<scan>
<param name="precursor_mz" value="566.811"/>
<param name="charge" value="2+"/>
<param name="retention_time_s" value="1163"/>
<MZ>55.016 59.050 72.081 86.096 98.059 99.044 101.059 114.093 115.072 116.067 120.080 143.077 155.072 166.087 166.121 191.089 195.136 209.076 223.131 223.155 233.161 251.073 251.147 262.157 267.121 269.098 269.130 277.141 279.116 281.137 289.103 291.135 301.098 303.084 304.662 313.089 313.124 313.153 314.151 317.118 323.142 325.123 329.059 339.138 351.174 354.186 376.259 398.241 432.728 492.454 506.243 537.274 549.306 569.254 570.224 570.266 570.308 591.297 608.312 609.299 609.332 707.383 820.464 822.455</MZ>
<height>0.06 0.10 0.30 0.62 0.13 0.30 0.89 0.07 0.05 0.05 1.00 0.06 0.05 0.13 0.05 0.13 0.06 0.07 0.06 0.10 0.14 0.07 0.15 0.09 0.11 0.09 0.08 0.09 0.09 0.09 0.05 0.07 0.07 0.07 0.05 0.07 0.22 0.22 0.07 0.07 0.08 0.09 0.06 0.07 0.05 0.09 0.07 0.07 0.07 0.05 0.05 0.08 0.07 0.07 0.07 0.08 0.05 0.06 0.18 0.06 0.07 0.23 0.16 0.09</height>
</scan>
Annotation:
- Imm-V, 72.081
- Imm-L/I, 86.096
- Imm-F, 120.080
- y1+, 166.087
- a2+, 223.155
- b2+, 251.147
- b6++, 304.662
- y2+, 313.153
- int(NAVL), 398.241
- b5+, 537.274
- b6-NH3+, 591.297
- b6+, 608.312
- b7+, 707.383
- b8+, 820.464
Proposed sequence: HIATNAVLFF (almost certain)
Chemical formula: C55H81N13O13
Monoisotopic mass: 1131.6077 Da
Cleavages seen: 6 of 9
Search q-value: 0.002
Order not fixed by the main ion series: H1-I2, A3-N5

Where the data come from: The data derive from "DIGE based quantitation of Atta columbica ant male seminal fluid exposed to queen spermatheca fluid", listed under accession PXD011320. The protease used was trypsin. These spectra were measured on 6550 iFunnel Q-TOF LC/MS.